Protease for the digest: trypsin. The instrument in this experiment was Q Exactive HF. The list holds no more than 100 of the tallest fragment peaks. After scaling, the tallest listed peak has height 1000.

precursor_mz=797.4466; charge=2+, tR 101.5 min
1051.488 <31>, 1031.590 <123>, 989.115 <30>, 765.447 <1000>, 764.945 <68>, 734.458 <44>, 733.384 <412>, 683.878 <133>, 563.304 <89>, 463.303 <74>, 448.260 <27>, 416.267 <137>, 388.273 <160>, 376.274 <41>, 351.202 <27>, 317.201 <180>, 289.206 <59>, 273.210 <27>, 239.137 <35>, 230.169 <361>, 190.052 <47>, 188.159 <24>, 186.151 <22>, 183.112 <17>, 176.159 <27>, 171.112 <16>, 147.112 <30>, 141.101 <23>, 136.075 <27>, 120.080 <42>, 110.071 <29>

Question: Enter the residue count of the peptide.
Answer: A total of 11 residues.

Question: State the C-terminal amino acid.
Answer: Lysine (K)

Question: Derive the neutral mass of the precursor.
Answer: (m/z − 1.00728) × 2 = 1592.879 Da.

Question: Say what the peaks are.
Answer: y(1) at 376.274, y(2) at 463.303, y(5) at 734.458, y(8) at 1031.590, b(1) at 317.201, b(2) at 416.267, b(3) at 563.304, a(1) at 289.206, a(2) at 388.273, parent-64^2+ at 765.447, whole tag at 230.169

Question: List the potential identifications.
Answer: {"[+229.1629]-SVM[+15.9949]PAEGTLSK[+229.1629]": "very strong"}

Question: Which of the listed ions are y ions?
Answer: y1, y2, y5 and y8.

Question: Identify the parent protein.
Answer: RNA-binding protein 34 (Rbm34, Q5M9F1, Rattus norvegicus), residues 216 to 226 (other genes whose proteins hold it: 1).

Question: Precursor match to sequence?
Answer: The theoretical m/z is 797.4497, which gives an error of -3.9 ppm.